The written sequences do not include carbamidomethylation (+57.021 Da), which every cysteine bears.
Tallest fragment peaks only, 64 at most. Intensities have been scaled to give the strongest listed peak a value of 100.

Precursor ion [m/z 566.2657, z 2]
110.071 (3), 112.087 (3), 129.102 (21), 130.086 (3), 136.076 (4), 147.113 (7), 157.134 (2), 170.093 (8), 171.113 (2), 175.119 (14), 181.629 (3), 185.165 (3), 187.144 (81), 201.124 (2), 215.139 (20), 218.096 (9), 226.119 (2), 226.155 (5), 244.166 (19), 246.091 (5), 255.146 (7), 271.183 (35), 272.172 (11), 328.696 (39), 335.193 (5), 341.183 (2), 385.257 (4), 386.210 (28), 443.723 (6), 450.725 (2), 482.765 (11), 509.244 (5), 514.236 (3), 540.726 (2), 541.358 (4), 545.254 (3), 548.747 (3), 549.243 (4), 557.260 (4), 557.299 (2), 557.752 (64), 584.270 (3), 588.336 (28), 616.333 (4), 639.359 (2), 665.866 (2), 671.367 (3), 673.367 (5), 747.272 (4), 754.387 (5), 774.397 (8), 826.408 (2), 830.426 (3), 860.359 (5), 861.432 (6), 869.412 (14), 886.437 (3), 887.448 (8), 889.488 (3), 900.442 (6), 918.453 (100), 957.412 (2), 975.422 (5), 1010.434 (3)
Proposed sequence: NMDDDRIPR, probability 0.99
Elemental formula: C44H74N16O17S
Intensity explained: 40%
Bond coverage: 8 of 8
Protein: Eukaryotic translation initiation factor 3 subunit A (EIF3A, A0A061IEX0)
Location: 1157-1165
Taxon: Cricetulus griseus
Order not shown by the fragments: none
Fragment matches:
112.087  imm(R-NH3)
175.119  y1
218.096  a2
246.091  b2
255.146  y2-NH3
271.183  y4^2+
272.172  y2
328.696  y5^2+
385.257  y3
386.210  y6^2+
443.723  y7^2+
509.244  y8^2+
541.358  y4
557.260  prec-H2O^2+
557.752  prec-NH3^2+
639.359  y5-NH3
747.272  b6
754.387  y6-NH3
860.359  b7
869.412  y7-NH3
886.437  y7
957.412  b8
Probable co-eluting peptide: TIGSGEPGVSTK (2+), giving y1 147.113, b2 215.139, y3 335.193, b6 545.254, y6 588.336, y8 774.397, y9 861.432, y10 918.453

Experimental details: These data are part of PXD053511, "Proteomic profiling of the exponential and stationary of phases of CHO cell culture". Organism: Cricetulus griseus. Sample details: strain: CHO-K1GS (non-antibody producing); material: cell pellet; medium: CD FortiCHO with 4 mM L-glutamine; treatment: cycloheximide before harvest; dose: 100 µg/ml for 5 min; time: 96 h (exponential phase). Cleavage enzyme: trypsin. Fragmentation by HCD; spectra measured on Orbitrap Eclipse.